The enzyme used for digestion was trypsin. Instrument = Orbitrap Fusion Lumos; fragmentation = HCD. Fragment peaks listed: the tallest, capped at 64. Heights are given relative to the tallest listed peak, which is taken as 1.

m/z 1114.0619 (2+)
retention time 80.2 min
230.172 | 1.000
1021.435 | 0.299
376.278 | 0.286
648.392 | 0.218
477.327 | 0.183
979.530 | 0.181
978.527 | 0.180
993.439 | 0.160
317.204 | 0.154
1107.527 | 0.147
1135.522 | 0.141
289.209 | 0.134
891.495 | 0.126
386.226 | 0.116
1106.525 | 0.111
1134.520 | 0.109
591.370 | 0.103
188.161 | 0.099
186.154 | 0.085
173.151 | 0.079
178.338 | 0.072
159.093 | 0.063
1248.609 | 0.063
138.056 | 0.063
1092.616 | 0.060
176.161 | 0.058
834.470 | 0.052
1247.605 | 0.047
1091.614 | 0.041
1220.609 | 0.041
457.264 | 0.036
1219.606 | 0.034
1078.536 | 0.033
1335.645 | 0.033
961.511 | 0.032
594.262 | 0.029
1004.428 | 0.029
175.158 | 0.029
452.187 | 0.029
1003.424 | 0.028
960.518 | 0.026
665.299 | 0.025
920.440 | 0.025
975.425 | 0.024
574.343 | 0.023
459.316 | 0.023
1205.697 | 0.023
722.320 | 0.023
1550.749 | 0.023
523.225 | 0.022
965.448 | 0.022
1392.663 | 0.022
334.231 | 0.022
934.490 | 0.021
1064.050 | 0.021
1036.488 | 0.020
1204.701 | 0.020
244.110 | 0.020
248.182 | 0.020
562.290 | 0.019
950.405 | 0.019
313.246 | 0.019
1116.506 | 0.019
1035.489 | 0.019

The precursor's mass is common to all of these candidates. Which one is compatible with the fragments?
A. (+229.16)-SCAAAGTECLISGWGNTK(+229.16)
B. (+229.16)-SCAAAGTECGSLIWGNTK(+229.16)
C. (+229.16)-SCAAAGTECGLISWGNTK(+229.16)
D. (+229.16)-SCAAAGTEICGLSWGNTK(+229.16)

Result: A, (+229.16)-SCAAAGTECLISGWGNTK(+229.16). b and y ions matched in the spectrum: 12 for A, 9 for B, 9 for C and 9 for D.

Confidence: near certain
Interpreted peaks: {"159.09": "imm(W)", "230.17": "intact tag", "289.21": "a1", "317.20": "b1", "376.28": "y1", "459.32": "y2-H2O", "477.33": "y2", "562.29": "b4", "574.34": "y3-NH3", "591.37": "y3", "648.39": "y4", "834.47": "y5", "891.50": "y6", "920.44": "b8", "960.52": "y7-H2O", "978.53": "y7", "979.53": "y7 13C", "1091.61": "y8", "1204.70": "y9", "1205.70": "y9 13C"}